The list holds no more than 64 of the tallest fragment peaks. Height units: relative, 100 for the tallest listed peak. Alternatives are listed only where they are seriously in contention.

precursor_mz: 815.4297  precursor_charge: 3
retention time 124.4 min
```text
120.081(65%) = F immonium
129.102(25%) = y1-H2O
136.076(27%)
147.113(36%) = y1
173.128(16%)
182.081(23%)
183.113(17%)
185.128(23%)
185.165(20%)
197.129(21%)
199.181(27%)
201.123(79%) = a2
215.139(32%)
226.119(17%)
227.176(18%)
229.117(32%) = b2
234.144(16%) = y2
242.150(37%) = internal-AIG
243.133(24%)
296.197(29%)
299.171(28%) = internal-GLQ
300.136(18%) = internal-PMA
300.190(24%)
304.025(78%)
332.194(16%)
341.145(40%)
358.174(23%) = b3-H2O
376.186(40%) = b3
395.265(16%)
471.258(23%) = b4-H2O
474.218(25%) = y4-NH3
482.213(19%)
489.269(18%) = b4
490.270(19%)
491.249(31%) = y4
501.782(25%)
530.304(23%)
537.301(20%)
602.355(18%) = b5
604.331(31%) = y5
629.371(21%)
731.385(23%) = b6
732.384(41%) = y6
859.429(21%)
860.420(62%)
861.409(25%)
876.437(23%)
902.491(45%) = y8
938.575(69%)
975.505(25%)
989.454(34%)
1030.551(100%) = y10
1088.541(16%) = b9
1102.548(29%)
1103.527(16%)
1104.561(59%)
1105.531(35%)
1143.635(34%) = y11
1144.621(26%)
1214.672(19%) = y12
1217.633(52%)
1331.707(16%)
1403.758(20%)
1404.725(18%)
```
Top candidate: EVFLIEEPMAAAIGAGLQIQESK (prob. 0.99)
Modified residues: none | Calculated mass: 2443.2669 Da | Error: +0.2 ppm | Protein's organism: Helicobacter cinaedi | Order not fixed by the main ion series: E1-V2, E7-M9, G14-A15, G16-L17, Q20-E21

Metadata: Species sampled: Helicobacter cinaedi CCUG 18818 = ATCC BAA-847. Bacterial cells lysed in SDS/urea, reduced with DTT, alkylated with iodoacetamide, trypsin digested, StageTip desalted; nanoLC on 50 cm C18 column, Q Exactive HF-X DDA top-15 HCD; Mascot and X! Tandem search. Sample details: strain: ATCC BAA-847. Digestion of the proteins employed trypsin.